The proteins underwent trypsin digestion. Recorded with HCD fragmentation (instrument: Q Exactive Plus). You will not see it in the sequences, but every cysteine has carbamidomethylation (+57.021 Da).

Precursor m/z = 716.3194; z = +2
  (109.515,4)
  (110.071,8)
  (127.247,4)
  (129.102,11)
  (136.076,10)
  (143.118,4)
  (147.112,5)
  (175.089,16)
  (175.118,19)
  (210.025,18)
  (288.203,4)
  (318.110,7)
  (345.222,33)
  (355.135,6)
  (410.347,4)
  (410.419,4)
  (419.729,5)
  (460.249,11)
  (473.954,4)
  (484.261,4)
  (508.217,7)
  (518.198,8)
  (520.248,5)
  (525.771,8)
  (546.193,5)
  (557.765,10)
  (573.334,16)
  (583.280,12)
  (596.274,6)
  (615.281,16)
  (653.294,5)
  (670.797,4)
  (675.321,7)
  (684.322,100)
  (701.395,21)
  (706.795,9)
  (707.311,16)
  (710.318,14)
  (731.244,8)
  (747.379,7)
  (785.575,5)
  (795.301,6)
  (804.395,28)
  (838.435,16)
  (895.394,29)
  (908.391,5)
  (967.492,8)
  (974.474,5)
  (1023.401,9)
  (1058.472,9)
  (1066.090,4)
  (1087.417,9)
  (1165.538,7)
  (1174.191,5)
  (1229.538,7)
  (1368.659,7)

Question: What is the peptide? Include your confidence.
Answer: AMDM[Oxidation]EHQIDGLR
P(correct): 0.99

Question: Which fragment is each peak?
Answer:
m/z 110.071: immonium H
m/z 175.089: a_2
m/z 175.118: y_1
m/z 288.203: y_2
m/z 318.110: b_3
m/z 345.222: y_3
m/z 419.729: y_7^2+
m/z 460.249: y_4
m/z 525.771: y_9-64^2+
m/z 557.765: y_9^2+
m/z 573.334: y_5
m/z 583.280: y_10-64^2+
m/z 615.281: y_10^2+
m/z 684.322: p-64^2+
m/z 701.395: y_6
m/z 707.311: p-18^2+
m/z 731.244: b_6
m/z 795.301: b_7-64
m/z 908.391: b_8-64
m/z 967.492: y_8
m/z 1087.417: b_9
m/z 1229.538: y_10

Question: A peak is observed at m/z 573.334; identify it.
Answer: The signal at m/z 573.334 is annotated y_5: the last 5 residues (IDGLR), charge 1+.